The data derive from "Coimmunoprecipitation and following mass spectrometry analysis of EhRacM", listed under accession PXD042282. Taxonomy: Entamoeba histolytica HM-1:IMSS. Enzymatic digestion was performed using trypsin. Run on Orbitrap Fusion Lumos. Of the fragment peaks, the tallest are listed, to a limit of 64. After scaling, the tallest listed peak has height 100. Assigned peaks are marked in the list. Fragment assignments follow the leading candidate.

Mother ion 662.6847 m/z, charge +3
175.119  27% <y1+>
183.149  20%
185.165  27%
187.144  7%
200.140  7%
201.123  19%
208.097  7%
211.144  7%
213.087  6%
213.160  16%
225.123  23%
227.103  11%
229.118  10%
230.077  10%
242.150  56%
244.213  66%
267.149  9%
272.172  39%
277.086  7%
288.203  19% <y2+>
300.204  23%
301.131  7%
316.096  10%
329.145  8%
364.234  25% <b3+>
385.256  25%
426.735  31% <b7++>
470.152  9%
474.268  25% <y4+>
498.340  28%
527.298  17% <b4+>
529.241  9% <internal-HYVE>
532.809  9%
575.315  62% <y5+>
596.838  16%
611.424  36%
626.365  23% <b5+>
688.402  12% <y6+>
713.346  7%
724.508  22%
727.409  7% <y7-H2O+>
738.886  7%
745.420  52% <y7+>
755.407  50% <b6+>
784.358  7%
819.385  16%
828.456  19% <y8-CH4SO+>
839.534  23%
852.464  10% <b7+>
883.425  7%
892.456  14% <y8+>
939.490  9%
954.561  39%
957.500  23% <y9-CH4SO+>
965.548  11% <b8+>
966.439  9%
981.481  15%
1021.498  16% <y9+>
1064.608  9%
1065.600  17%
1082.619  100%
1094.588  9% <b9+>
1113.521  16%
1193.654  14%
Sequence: LLHYVEPIEM(ox)GLTGELR
How sure: very strong, 99%
Modifications: oxidation on M10
Monoisotopic mass: 1985.0292 Da
Matched intensity: 36%
Protein: 5'-3' exoribonuclease (EHI_133330, C4MB40)
Protein positions: 643-659
Organism: Entamoeba histolytica
Observed mass: 1985.032 Da
Order not fixed by the main ion series: L1-H3, G14-E15